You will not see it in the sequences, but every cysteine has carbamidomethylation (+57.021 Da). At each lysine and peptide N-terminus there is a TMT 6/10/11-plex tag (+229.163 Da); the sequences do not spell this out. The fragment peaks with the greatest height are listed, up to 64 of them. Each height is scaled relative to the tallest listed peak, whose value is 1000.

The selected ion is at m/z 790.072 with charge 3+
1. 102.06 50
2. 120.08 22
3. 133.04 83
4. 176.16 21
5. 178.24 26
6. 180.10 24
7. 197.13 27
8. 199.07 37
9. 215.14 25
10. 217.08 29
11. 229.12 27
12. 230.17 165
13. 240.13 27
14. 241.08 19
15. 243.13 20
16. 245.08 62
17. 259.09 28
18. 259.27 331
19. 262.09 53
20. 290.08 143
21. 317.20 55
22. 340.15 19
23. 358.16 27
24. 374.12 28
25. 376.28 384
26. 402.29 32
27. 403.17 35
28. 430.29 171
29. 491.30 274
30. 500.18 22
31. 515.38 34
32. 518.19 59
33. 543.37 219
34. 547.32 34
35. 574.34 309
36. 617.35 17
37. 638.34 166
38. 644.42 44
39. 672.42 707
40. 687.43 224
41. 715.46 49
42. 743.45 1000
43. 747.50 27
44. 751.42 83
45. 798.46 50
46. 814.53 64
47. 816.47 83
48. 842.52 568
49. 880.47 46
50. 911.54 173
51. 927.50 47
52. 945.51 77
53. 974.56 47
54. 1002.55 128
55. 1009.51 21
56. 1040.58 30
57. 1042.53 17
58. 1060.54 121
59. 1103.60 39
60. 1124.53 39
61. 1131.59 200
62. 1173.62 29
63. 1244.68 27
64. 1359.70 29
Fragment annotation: 743.45 [b5] | 672.42 [b4] | 842.52 [b6] | 376.28 [y1] | 574.34 [y3-CH4SO] | 491.30 [y2] | 687.43 [y4-CH4SO] | 543.37 [b3] | 1131.59 [b8] | 430.29 [b2] | 638.34 [y3] | 230.17 [whole tag] | 290.08 [CE internal] | 1002.55 [b7] | 1060.54 [y7-CH4SO] | 133.04 [immonium C(cam)] | 751.42 [y4] | 816.47 [y5-CH4SO] | 945.51 [y6-CH4SO] | 814.53 [a6] | 245.08 [DE internal] | 518.19 [CELD internal] | 317.20 [b1] | 262.09 [CE-CO internal] | 102.06 [immonium E] | 715.46 [a5] | 974.56 [a7] | 880.47 [y5] | 644.42 [a4] | 1103.60 [a8] | 1124.53 [y7] | 403.17 [CEL internal] | 515.38 [a3] | 402.29 [a2] | 217.08 [DE-CO internal] | 1359.70 [b10] | 1173.62 [y8-CH4SO] | 259.09 [EE internal] | 374.12 [DEE internal] | 358.16 [ELD internal] | 229.12 [LD internal] | 1244.68 [b9] | 215.14 [IE-CO internal] | 1009.51 [y6] | 243.13 [IE internal] | 241.08 [EE-H2O internal] | 340.15 [ELD-H2O internal]
Peptide matches:
* SLIEAVCELDEELM(+15.99)DK (prob. 0.99)
Modifications: oxidation on M14
Explained intensity: 87%
Backbone bonds with an ion: 15 of 15
From protein: Elongation factor G (fusA, P80868)
Precursor neutral mass: 2367.194 Da
Residues whose order the peaks leave open: none

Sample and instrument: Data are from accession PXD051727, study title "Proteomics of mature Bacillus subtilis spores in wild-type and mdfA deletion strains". The sample was prepared from Bacillus subtilis PY79. Enzyme used for proteolysis: trypsin. Instrument for these spectra: Orbitrap Fusion.